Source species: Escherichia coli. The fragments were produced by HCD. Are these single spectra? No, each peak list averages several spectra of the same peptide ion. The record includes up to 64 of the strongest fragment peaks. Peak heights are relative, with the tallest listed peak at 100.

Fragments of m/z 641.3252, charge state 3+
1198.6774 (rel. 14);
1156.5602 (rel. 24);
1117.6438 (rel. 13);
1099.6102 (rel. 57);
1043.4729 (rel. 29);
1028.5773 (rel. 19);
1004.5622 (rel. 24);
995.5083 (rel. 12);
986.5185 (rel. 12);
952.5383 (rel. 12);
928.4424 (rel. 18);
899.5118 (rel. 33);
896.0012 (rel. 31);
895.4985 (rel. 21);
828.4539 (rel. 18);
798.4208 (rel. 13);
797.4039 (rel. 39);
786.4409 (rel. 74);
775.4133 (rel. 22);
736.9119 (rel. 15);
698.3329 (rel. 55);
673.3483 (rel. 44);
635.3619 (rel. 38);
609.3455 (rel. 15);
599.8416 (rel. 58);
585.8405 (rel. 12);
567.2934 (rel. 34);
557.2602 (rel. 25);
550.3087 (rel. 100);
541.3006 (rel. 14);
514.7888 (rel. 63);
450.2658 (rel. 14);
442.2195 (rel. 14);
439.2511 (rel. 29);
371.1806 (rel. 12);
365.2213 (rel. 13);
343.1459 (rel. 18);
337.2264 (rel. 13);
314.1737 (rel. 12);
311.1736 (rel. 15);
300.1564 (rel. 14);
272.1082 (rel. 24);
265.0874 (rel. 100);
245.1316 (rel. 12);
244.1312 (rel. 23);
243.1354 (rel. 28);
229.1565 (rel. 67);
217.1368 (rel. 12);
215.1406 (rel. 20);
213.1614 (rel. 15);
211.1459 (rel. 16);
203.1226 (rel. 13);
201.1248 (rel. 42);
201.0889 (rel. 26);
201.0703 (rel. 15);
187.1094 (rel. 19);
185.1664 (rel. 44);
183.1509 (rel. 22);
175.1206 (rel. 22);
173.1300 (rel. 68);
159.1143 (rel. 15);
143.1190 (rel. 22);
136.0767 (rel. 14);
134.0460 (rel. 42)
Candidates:
  SITKDQIIEAVAAMSVMD	0.99
Mods: none | Molecular formula: C81H140N20O29S2 | Explained intensity: 48% | Bonds covered: 9 of 17 | Protein's organism: Escherichia coli | Residues the ladder does not order: S1-I2, T3-I7, A13-V16
Explained peaks: 134.05: y1; 159.11: internal SV-CO; 173.13: a2; 187.11: internal SV; 201.09: internal EA; 201.12: b2; 215.14: internal IT; 243.14: internal IE; 244.13: internal KD; 265.09: y2; 300.16: internal EAV; 314.17: internal IEA; 450.27: b8++; 514.79: b9++; 541.30: b10-H2O++; 550.31: b10++; 599.84: b11++; 635.36: b12++; 786.44: b7; 1028.58: b9; 1099.61: b10; 1198.68: b11